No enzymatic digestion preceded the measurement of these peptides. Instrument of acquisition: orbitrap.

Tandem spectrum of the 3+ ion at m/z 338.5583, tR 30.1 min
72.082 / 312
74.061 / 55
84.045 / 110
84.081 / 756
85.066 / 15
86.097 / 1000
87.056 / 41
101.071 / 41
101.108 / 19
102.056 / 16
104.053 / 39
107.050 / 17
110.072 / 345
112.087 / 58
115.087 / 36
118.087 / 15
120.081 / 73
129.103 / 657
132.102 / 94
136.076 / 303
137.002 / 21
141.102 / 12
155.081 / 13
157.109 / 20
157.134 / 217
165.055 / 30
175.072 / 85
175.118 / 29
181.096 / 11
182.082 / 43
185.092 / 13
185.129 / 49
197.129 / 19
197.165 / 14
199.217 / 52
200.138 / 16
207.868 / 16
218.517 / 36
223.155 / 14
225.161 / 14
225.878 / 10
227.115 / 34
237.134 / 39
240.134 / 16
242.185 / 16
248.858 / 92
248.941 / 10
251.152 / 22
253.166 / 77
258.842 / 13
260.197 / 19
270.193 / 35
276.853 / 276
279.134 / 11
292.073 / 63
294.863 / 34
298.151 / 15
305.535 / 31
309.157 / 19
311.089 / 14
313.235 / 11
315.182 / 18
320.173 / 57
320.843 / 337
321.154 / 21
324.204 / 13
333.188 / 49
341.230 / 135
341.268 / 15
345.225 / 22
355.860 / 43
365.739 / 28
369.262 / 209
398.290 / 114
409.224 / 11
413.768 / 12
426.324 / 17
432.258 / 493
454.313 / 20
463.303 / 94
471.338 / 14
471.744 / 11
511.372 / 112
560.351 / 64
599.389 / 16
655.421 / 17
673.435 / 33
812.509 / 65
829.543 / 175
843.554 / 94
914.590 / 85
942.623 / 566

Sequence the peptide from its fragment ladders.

The precursor is at m/z 338.5583, its charge is 3+, and its neutral mass is 1012.653 Da.

The y ladder begins at 19.018 (water plus a proton) and is read from the C-terminus:
y1 118.087: +99.069 = V
y3 345.225: +227.138 = a gap that may be A + R, or L/I + N, or Q + V (this step gives no order)
y4 432.258: +87.033 = S
y5 560.351: +128.093 = K
y6 673.435: +113.084 = L/I
y7 829.543: +156.108 = R
y8 942.623: +113.080 = L/I
Final y -> MH+: 71.04 = A

b series read N-terminus first; origin at a proton (1.007):
b2 185.129: +184.122 = a gap that may be A + L/I (this step gives no order)
b3 341.230: +156.101 = R
b4 454.313: +113.083 = L/I

Together the steps give ALRLKS[gap 227.138]V, with each open stretch written as its mass. Each L may be isoleucine.

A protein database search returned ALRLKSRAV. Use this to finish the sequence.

The gap of 227.138 is RA, calculated 227.138.
The whole peptide comes to 1012.651 Da, against 1012.653 measured.

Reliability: 99%
Fragment ions:
72.08  V immonium
84.08  K-NH3 immonium
86.10  L/I immonium
101.11  K immonium
112.09  R-NH3 immonium
118.09  y1
157.13  a2
185.13  b2
313.24  a3
324.20  b3-NH3
341.23  b3
345.23  y3
398.29  int RLK
432.26  y4
454.31  b4
463.30  y8-NH3²⁺
511.37  int LRLK
560.35  y5
655.42  y6-H2O
673.44  y6
812.51  y7-NH3
829.54  y7
942.62  y8